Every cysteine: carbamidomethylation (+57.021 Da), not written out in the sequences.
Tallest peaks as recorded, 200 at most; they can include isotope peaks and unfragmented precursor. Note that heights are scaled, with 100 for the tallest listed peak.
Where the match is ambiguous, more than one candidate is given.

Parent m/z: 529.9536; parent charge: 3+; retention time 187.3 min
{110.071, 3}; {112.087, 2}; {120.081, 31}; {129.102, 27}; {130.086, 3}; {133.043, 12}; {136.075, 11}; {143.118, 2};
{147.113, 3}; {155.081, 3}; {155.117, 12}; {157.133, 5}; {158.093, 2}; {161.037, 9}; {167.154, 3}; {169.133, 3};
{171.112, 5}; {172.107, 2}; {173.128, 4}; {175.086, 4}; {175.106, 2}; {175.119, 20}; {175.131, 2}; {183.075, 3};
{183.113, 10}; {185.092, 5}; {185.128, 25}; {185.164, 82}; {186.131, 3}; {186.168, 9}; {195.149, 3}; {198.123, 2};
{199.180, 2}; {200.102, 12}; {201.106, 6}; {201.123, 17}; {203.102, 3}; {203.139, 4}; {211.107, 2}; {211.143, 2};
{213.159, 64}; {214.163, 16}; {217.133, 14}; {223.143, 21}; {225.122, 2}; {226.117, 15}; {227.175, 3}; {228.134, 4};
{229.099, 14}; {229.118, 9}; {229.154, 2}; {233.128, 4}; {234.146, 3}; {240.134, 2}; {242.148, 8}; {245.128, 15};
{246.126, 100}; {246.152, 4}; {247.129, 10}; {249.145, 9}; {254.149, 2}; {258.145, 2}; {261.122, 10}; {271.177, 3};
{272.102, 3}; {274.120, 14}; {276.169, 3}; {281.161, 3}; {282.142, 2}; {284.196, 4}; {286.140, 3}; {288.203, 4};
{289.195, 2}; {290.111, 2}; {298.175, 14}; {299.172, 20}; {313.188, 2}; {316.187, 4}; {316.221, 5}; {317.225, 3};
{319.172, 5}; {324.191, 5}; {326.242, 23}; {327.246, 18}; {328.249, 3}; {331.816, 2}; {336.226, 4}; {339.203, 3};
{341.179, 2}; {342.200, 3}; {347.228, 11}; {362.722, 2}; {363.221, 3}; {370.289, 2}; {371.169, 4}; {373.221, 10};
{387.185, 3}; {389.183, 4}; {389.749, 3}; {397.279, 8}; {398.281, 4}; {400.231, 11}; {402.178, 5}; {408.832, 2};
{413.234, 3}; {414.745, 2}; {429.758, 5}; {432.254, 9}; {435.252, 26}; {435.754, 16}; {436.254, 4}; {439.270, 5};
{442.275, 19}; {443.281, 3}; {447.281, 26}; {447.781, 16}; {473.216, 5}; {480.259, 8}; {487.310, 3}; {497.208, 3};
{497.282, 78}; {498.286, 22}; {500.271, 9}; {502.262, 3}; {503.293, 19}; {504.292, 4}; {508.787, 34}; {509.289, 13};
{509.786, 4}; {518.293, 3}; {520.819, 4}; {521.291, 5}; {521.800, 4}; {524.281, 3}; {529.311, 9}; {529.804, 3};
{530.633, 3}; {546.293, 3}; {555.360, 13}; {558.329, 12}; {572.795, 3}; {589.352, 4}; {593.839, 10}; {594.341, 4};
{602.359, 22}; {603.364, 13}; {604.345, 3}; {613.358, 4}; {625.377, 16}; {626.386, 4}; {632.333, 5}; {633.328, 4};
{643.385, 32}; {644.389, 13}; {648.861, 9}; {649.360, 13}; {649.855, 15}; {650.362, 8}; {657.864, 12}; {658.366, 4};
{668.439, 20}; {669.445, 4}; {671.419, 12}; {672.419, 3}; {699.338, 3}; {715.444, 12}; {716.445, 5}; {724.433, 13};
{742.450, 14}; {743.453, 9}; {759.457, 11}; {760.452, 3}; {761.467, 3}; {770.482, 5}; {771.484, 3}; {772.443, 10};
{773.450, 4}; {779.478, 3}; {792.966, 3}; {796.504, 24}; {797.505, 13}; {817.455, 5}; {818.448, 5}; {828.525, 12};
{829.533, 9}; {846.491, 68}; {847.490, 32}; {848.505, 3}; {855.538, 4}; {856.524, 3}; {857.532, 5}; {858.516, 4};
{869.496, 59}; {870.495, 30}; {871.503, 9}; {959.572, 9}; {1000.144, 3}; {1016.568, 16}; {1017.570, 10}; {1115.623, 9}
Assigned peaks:
175.119 y1+ +R
400.231 y3+ +PQ
497.282 y4+ +P
249.145 y4++
625.377 y5+ +K
313.188 y5++
772.443 y6+ +F
869.496 y7+ +P
435.252 y7++
1016.568 y8+ +F
508.787 y8++
1115.623 y9+ +V
593.839 y10++ +A
657.864 y11++ +Q
274.120 b2+ +CL
402.178 b3+ +Q
473.216 b4+ +A
546.293 b9++
158.093 y1-NH3+
480.259 y4-NH3+
500.271 y8-NH3++
649.360 y11-NH3++
133.043 a1+
246.126 a2+
524.281 prec-NH3+++
299.172 QAV internal
373.221 PFK internal
112.087 immonium R-NH3
120.081 immonium F
247.129 a2+ iso1
435.754 y7++ iso1
436.254 y7++ iso2
498.286 y4+ iso1
509.289 y8++ iso1
509.786 y8++ iso2
594.341 y10++ iso1
626.386 y5+ iso1
658.366 y11++ iso1
773.450 y6+ iso1
870.495 y7+ iso1
871.503 y7+ iso2
1017.570 y8+ iso1
Matches:
  CLQAVFPFKPPQR	99%
Backbone bonds with an ion: 10 of 12 | Residues the ladder does not order: C1-L2, P11-Q12

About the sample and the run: The sample is from Homo sapiens. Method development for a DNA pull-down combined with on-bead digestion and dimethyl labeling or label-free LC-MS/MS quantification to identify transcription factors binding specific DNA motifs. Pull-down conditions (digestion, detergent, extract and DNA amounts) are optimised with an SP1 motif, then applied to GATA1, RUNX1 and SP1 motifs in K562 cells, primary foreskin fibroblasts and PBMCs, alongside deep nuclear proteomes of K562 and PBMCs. Fragmentation technique: HCD.